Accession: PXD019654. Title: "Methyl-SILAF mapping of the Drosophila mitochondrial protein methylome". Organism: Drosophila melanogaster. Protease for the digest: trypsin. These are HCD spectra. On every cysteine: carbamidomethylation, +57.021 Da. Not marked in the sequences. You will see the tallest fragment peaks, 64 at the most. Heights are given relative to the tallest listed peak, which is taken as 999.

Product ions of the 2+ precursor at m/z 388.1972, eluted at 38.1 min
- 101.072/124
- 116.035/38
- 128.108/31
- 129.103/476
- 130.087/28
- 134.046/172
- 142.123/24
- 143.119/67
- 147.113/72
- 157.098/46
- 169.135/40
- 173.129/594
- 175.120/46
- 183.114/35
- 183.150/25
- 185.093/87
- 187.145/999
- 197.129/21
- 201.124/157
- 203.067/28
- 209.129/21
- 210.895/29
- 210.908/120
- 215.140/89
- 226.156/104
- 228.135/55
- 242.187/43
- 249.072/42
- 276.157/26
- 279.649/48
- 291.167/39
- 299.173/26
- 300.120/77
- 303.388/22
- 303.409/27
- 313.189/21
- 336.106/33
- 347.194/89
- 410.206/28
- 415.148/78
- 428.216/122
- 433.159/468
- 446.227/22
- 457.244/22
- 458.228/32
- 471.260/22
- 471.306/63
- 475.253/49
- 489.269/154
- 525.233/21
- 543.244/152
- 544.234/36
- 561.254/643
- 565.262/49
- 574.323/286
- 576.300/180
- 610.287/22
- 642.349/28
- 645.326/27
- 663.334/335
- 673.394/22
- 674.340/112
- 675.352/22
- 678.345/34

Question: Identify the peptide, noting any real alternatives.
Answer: TLKPSDD (confidence 0.99)

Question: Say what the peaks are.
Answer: 116.035 = y1-H2O+, 134.046 = y1+, 157.098 = PS-CO internal, 185.093 = PS internal, 187.145 = a2+, 197.129 = b2-H2O+, 203.067 = SD internal, 215.140 = b2+, 226.156 = KP internal, 242.187 = LK internal, 249.072 = y2+, 300.120 = PSD internal, 313.189 = KPS internal, 336.106 = y3+, 415.148 = y4-H2O+, 428.216 = KPSD internal, 433.159 = y4+, 543.244 = y5-H2O+, 544.234 = y5-NH3+, 561.254 = y5+, 642.349 = b6+, 674.340 = y6+
Probable co-eluting peptide: TVVQAEK (2+), giving 147.113 = y1+, 201.124 = b2+, 276.157 = y2+, 347.194 = y3+, 475.253 = y4+, 574.323 = y5+, 673.394 = y6+